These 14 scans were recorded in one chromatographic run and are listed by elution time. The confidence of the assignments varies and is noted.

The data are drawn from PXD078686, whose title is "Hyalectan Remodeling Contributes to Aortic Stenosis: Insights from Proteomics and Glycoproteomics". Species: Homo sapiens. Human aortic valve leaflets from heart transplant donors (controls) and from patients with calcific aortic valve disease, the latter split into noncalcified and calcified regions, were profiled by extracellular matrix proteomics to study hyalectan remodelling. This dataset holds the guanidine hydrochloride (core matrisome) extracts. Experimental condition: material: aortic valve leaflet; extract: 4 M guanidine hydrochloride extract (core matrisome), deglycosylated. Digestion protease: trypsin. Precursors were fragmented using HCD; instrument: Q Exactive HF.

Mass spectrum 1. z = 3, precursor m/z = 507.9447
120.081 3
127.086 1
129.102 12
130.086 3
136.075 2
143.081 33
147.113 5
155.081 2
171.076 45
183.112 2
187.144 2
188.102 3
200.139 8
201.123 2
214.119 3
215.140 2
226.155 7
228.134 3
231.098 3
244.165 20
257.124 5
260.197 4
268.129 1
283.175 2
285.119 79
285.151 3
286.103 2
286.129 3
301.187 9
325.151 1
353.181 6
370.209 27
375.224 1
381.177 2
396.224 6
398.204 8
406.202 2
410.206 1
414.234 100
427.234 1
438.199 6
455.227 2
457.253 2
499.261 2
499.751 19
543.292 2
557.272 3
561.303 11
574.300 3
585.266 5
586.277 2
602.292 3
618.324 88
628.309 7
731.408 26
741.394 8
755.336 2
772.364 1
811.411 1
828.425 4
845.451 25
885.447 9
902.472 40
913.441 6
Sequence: no reliable match

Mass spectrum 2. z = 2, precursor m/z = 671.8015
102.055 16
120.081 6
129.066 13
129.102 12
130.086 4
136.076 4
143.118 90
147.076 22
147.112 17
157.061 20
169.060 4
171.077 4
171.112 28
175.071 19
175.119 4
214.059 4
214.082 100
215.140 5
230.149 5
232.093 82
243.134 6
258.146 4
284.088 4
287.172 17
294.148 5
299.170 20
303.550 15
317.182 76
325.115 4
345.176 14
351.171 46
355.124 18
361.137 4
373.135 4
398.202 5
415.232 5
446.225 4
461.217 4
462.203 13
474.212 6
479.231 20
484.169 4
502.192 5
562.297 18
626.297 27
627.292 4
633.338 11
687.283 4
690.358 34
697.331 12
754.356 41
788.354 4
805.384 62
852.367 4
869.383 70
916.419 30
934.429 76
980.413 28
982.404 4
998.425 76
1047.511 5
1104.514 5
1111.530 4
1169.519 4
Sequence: SSGIEN(+0.98)GAFQGM(+15.99)K
Confidence in the match: near certain, 99%
Fragment matches: immonium E (102.055); immonium F (120.081); internal-GA (129.066); y1-H2O+ (129.102); y1-NH3+ (130.086); internal-GI-CO (143.118); a2+ (147.076); y1+ (147.112); b2-H2O+ (157.061); internal-GI (171.112); b2+ (175.071); b3-H2O+ (214.082); internal-IE-CO (215.140); y2-CH4SO+ (230.149); b3+ (232.093); internal-IE (243.134); internal-SGI (258.146); y3-CH4SO+ (287.172); y2+ (294.148); a4+ (317.182); b4+ (345.176); y3+ (351.171); internal-EN(+0.98)GA (373.135); y4-CH4SO+ (415.232); y4-H2O+ (461.217); y4-NH3+ (462.203); y4+ (479.231); y5-CH4SO+ (562.297); y5+ (626.297); y6-CH4SO+ (633.338); y7-CH4SO+ (690.358); y6+ (697.331); y7+ (754.356); y8-CH4SO+ (805.384); y8+ (869.383); y9-CH4SO+ (934.429); y9-H2O+ (980.413); y9+ (998.425); y10-CH4SO+ (1047.511)

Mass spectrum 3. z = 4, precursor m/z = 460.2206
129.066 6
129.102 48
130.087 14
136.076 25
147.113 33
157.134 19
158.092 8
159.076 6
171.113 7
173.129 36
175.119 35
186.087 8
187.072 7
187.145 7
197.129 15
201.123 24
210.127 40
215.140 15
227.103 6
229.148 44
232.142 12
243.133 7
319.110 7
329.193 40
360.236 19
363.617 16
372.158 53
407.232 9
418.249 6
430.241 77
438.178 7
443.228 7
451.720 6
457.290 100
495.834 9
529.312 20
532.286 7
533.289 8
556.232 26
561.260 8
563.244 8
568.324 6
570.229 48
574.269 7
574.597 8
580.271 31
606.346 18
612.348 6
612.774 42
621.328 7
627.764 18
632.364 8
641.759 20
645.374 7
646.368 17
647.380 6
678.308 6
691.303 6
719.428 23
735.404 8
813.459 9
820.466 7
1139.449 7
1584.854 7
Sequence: VGGEESEVTVGGLEPGRK with a calcium ion in place of two protons (+37.947 Da) (unlocalised)
Confidence in the match: toss-up, 40%
Fragment matches: a2+ (129.102); y1-NH3+ (130.087); y1+ (147.113); y4++ (229.148); y3+ (360.236); y8++ (407.232); y4+ (457.290); y16+++ (561.260); y5-H2O+ (568.324); y17+++ (580.271); y12-H2O++ (612.348); y8+ (813.459); b12+ (1139.449)

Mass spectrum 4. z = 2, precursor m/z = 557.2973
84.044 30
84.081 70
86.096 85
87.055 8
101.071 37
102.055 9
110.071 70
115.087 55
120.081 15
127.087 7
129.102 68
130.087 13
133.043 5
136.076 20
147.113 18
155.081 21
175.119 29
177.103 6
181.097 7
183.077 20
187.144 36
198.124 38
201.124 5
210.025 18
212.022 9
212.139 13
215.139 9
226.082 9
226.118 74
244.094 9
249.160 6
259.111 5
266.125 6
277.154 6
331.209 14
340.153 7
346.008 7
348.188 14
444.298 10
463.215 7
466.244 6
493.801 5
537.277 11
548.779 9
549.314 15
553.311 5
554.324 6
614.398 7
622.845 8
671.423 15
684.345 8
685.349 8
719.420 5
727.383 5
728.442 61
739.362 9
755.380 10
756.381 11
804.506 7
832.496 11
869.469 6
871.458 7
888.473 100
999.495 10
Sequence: (+26.02)-AQC(+57.02)GGGLLGVR
Confidence in the match: very likely, 85%
Fragment matches: immonium Q-NH3 (84.044); immonium L/I (86.096); immonium Q (101.071); immonium C(cam) (133.043); y1+ (175.119); a2+ (198.124); b2+ (226.118); y3+ (331.209); y4+ (444.298); parent-NH3++ (548.779); y6+ (614.398); y7+ (671.423); y8+ (728.442); y9+ (888.473); y10-NH3+ (999.495)

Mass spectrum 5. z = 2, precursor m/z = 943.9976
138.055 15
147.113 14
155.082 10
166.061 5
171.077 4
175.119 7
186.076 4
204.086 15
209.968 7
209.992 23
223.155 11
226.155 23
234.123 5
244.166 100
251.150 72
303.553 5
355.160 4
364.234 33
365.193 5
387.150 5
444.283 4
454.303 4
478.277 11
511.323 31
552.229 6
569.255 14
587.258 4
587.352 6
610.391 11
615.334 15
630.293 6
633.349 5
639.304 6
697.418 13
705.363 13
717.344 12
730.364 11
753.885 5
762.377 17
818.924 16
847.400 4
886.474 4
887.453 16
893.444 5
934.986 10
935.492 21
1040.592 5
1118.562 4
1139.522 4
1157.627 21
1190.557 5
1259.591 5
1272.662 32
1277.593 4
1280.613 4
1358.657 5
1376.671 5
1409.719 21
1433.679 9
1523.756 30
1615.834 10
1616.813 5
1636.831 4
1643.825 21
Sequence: R(+0.98)C(+57.02)RLTPLPHEDGPLPK
Confidence in the match: long shot, 25%
Runners-up: RC(+57.02)R(+0.98)LTPLPHEDGPLPK - long shot, 10%
The doubt is over which residue is modified.
Fragment matches (best match): y1+ (147.113); y2-H2O+ (226.155); y2+ (244.166); y4+ (454.303); y5+ (511.323); b12++ (717.344); parent-H2O++ (934.986); parent-NH3++ (935.492); b11-H2O+ (1358.657); b11+ (1376.671); b12+ (1433.679); a14+ (1615.834); b14+ (1643.825)

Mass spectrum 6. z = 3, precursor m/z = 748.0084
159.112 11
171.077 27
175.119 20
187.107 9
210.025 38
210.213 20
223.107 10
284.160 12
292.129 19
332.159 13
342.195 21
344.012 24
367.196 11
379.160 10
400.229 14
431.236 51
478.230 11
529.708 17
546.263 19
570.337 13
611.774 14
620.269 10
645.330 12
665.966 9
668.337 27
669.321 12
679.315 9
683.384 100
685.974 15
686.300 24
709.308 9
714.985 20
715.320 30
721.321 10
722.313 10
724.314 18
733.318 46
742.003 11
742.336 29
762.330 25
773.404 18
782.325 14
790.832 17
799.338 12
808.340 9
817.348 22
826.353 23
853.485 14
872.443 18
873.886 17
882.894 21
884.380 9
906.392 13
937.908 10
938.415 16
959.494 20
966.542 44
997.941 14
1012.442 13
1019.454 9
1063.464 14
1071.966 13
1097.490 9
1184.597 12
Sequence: VSYQLADGGEPQSVQVDGQAR + a calcium ion in place of two protons (+37.947 Da) (site open)
Confidence in the match: very likely, 90%
Fragment matches: a2+ (159.112); y1+ (175.119); b2+ (187.107); internal-YQ (292.129); b3-H2O+ (332.159); internal-SYQ (379.160); y4+ (431.236); b4+ (478.230); y5+ (546.263); y6+ (645.330); y19+++ (685.974); y20+++ (714.985); y20+++ M+1 (715.320); y14-H2O++ (724.314); y14++ (733.318); parent-H2O+++ (742.003); parent-NH3+++ (742.336); y15-NH3++ (782.325); y15++ (790.832); y16-H2O++ (817.348); y16++ (826.353); y8+ (872.443); y17-H2O++ (873.886); y17++ (882.894); y18-H2O++ (937.908); y18-NH3++ (938.415); y9+ (959.494); y19-H2O++ (1019.454); y20-NH3++ (1063.464); y20++ (1071.966); y11+ (1184.597)

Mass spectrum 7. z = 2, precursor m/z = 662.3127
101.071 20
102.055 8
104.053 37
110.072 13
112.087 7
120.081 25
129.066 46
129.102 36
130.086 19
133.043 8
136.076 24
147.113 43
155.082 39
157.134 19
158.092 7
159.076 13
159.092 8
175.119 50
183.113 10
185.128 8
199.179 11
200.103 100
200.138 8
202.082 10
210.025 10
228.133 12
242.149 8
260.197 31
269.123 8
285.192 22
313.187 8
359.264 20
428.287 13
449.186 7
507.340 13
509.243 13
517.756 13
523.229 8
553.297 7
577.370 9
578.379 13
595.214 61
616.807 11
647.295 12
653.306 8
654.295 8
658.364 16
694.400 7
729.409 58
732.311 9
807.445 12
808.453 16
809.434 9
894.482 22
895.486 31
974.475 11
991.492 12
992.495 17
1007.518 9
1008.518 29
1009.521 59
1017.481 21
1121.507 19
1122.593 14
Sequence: SAMPADAPLC(+57.02)LR plus a sodium ion in place of a proton (+21.982 Da), site not determined
Confidence in the match: toss-up, 40%
Fragment matches: immonium M (104.053); immonium R-NH3 (112.087); immonium C(cam) (133.043); y1-NH3+ (158.092); b2+ (159.076); y1+ (175.119); y9-NH3++ (509.243); y9++ (517.756); b6+ (595.214); parent-H2O++ (653.306); y5+ (658.364); y6+ (729.409); y9-NH3+ (1017.481)

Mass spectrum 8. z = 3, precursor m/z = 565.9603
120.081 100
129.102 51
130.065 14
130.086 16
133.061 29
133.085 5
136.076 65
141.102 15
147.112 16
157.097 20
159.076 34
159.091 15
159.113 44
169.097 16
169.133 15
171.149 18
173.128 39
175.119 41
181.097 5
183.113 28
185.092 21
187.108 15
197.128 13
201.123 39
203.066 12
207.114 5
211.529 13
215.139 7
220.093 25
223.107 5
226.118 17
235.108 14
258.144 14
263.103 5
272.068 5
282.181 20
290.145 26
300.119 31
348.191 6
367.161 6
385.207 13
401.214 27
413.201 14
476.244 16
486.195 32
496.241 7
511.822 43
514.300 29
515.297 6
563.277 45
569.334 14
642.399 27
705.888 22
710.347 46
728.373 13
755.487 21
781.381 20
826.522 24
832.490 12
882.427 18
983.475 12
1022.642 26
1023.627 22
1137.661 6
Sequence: VTVPSDITTAFSSVDR picked at isotope +1
Confidence in the match: near certain, 99%
Fragment matches: immonium F (120.081); a2+ (173.128); y1+ (175.119); b2-H2O+ (183.113); b2+ (201.123); b3-H2O+ (282.181); y2+ (290.145); internal-PSD (300.119); internal-TVPS (385.207); internal-PSDI (413.201); y4+ (476.244); y5+ (563.277); y6+ (710.347); y7+ (781.381); y8+ (882.427); y9+ (983.475)

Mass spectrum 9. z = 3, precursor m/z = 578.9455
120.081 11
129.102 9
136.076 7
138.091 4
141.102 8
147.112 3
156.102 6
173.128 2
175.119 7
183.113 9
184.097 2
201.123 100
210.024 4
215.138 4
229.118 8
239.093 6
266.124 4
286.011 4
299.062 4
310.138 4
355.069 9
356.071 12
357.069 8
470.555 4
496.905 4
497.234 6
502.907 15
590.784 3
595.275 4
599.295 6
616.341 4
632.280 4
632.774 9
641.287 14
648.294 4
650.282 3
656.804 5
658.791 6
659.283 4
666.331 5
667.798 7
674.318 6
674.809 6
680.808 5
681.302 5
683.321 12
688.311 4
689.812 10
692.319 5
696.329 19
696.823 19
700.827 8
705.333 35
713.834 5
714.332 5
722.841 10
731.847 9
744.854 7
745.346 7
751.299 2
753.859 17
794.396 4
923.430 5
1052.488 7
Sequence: DLPPDTTLLDLQNNK plus a calcium ion in place of two protons (+37.947 Da), site not determined
Confidence in the match: toss-up, 40%
Fragment matches: y1-H2O+ (129.102); y1+ (147.112); a2+ (201.123); internal-TL (215.138); b2+ (229.118); internal-PPD (310.138); y12+++ (470.555); y13+++ (502.907); y10-NH3++ (590.784); y10++ (599.295); y5+ (616.341); y11-NH3++ (648.294); y11++ (656.804); y12-H2O++ (696.329); y12-NH3++ (696.823); y12++ (705.333); y13-H2O++ (744.854); y13-NH3++ (745.346); y6-H2O+ (751.299); y13++ (753.859)

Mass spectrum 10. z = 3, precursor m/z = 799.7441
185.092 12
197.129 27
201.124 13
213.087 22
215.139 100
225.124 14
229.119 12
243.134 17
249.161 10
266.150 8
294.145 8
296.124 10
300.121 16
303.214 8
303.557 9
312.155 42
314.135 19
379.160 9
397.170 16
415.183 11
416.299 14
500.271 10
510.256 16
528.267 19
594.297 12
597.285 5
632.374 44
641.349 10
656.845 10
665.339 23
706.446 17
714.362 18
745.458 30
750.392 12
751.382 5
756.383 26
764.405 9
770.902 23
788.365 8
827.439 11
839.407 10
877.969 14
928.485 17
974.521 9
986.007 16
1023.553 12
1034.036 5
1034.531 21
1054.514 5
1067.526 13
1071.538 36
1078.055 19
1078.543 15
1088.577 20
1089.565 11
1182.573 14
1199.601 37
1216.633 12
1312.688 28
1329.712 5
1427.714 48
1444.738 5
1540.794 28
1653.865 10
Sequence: unknown

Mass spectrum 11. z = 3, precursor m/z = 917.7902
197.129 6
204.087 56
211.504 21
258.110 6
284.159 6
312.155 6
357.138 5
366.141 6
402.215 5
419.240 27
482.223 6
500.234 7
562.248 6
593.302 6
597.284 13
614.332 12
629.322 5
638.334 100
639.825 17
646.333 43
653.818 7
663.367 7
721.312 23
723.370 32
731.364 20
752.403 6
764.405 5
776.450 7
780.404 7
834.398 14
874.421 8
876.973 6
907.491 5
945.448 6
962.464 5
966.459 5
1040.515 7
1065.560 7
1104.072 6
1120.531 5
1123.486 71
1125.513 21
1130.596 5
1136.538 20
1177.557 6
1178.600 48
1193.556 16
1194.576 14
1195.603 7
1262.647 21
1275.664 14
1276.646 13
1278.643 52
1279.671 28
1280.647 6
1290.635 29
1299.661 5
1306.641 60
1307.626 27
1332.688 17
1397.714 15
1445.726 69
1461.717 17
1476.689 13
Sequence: GP(+15.99)P(+15.99)GRP(+15.99)GLP(+15.99)GADGLP(+15.99)GPP(+15.99)GTMLMLPFR
Confidence in the match: long shot, 30%
Fragment matches: internal-P(+15.99)GL (284.159); internal-P(+15.99)GAD (357.138); y3-NH3+ (402.215); y3+ (419.240); b13++ (597.284); y11-H2O++ (629.322); y11++ (638.334); y5-NH3+ (646.333); b14++ (653.818); y5+ (663.367); y13++ (723.370); a8+ (752.403); y6+ (776.450); b8+ (780.404); y7+ (907.491); y9+ (1065.560); b12+ (1136.538); y10+ (1178.600); b13+ (1193.556); y11+ (1275.664); a14+ (1278.643); b14+ (1306.641); y12+ (1332.688); y13+ (1445.726); b16+ (1476.689)

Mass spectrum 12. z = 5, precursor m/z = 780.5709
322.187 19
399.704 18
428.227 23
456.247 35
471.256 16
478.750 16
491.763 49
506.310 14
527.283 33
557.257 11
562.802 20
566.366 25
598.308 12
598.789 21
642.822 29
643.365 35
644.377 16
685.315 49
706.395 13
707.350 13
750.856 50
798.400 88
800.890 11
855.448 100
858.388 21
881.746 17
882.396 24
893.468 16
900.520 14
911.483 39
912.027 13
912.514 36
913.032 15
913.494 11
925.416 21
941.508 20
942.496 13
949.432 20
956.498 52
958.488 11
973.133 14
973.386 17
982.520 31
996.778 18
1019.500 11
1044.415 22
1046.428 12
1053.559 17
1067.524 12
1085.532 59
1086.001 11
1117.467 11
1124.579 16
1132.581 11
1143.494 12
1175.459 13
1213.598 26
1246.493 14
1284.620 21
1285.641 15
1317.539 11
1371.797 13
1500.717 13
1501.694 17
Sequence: TPTQEQLLAAAMAAARGEDEDEVSEAQETPDHAIFR picked at isotope +1
Confidence in the match: near certain, 99%
Fragment matches: y2+ (322.187); y7++ (428.227); y8++ (478.750); y4+ (506.310); b5+ (557.257); y10-NH3++ (598.789); y11++ (642.822); y5+ (643.365); b6+ (685.315); y12++ (707.350); y13++ (750.856); b7+ (798.400); y7+ (855.448); y24+++ (881.746); b8-H2O+ (893.468); b8+ (911.483); y25+++ (925.416); y8+ (956.498); b9+ (982.520); b10+ (1053.559); y9-H2O+ (1067.524); y9+ (1085.532); y10+ (1213.598); y11+ (1284.620); y13+ (1500.717)

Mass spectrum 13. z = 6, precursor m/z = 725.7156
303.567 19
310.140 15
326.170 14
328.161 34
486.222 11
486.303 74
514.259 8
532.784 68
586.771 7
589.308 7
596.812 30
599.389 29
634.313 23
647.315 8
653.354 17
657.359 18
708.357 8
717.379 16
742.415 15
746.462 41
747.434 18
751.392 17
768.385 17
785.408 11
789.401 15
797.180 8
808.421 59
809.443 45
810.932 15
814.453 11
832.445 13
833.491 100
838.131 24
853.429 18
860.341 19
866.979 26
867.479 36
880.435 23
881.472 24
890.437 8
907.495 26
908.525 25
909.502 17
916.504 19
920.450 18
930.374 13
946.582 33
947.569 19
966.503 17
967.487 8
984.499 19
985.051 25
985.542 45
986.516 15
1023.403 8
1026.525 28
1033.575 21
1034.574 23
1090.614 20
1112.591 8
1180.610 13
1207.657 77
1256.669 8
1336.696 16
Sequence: NNVVSVNKEPVAEPDIMATN(+0.98)GVVHVITNVLQPPANRPQER picked at isotope +2
Confidence in the match: likely, 80%
Fragment matches: internal-EPV (326.170); b3+ (328.161); b5+ (514.259); y9++ (532.784); y10++ (596.812); y11++ (653.354); y13-NH3++ (751.392); b16++ (853.429); y15++ (866.979); y15++ M+1 (867.479); y24+++ (881.472); y16-H2O++ (907.495); y16++ (916.504); b9-H2O+ (966.503); b9-NH3+ (967.487); b9+ (984.499); y17++ (985.051); y18++ (1034.574); b11+ (1180.610); y33+++ (1207.657)

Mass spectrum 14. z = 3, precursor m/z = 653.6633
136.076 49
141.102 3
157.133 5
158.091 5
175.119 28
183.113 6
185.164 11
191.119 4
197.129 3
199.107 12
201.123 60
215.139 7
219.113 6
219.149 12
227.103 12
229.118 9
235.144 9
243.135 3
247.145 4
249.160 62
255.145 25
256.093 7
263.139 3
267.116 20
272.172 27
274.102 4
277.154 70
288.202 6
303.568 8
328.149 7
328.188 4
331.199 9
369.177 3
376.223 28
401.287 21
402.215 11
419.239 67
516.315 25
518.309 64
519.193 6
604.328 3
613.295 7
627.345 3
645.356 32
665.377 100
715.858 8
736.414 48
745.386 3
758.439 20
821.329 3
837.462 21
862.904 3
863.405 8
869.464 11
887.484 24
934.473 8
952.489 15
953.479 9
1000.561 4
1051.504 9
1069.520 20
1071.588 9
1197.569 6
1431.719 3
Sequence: IYVLDGTQN(+0.98)DTAFVFPR picked at isotope +2
Confidence in the match: toss-up, 60%
Runners-up: IYVLDGTQ(+0.98)NDTAFVFPR picked at isotope +2 - long shot, 30%
Fragment matches (best match): immonium Y (136.076); y1-NH3+ (158.091); y1+ (175.119); internal-AF-CO (191.119); internal-LD-CO (201.123); internal-AF (219.113); internal-FV-CO (219.149); internal-LD (229.118); internal-YV-CO (235.144); internal-FV (247.145); a2+ (249.160); y2-NH3+ (255.145); internal-DGT-H2O (256.093); internal-YV (263.139); y2+ (272.172); internal-DGT (274.102); b2+ (277.154); internal-VLD (328.188); b3+ (376.223); y3-NH3+ (402.215); y3+ (419.239); y4+ (518.309); b5+ (604.328); y5+ (665.377); y6+ (736.414); y7+ (837.462); y8-H2O+ (934.473); y8+ (952.489)